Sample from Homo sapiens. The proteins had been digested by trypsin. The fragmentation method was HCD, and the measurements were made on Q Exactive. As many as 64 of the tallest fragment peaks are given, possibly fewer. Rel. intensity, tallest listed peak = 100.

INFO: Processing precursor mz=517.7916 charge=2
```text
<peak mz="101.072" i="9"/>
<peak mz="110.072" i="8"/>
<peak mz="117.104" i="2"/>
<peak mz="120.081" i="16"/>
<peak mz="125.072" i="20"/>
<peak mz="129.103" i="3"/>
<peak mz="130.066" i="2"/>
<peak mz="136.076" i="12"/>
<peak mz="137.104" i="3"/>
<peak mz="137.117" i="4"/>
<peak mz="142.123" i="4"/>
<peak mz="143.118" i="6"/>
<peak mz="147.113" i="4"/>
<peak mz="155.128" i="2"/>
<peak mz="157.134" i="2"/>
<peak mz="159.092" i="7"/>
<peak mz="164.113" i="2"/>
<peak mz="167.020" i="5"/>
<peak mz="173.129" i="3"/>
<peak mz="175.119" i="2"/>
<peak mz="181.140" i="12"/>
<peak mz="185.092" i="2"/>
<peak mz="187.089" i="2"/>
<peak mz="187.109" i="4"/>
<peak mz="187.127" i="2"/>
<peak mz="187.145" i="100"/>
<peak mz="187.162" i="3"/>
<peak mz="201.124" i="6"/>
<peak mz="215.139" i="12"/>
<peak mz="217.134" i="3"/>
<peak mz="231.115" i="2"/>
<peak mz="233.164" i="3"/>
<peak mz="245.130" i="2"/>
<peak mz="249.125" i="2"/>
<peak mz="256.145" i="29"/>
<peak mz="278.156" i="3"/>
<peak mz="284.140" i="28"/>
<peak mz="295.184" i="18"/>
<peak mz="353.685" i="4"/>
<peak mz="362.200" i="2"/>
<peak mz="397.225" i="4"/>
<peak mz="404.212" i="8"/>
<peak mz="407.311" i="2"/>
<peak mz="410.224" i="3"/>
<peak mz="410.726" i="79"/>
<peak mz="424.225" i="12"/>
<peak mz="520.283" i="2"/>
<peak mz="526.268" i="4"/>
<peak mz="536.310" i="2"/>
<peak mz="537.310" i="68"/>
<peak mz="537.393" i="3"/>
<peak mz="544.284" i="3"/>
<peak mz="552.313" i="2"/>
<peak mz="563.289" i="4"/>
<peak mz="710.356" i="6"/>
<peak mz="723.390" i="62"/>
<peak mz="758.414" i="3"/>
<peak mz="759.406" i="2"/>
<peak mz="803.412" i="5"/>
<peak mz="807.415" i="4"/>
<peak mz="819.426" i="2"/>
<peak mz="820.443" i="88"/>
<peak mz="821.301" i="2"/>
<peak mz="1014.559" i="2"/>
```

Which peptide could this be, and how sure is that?
TIPWLENR[Label:13C(6)]
How sure: 99%
Close rivals: nothing close

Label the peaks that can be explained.
imm W = 159.092 | y1-NH3+ = 164.113 | y1+ = 181.140 | a2+ = 187.145 | b2+ = 215.139 | internal PW-CO = 256.145 | y2-NH3+ = 278.156 | internal PW = 284.140 | y2+ = 295.184 | y5-NH3++ = 353.685 | y5++ = 362.200 | internal IPW = 397.225 | y6++ = 410.726 | y3+ = 424.225 | y4-NH3+ = 520.283 | internal PWLE = 526.268 | y4+ = 537.310 | y5+ = 723.390 | y6-NH3+ = 803.412 | y6+ = 820.443

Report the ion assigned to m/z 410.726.
The ion observed at m/z 410.726 is y6++. It represents the last 6 residues (PWLENR), charge 2+.

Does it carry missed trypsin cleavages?
No.

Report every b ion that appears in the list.
b2.

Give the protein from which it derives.
Alpha-actinin-1 (ACTN1, P12814), residues 293 to 300 (not unique: other genes encoding it, 1).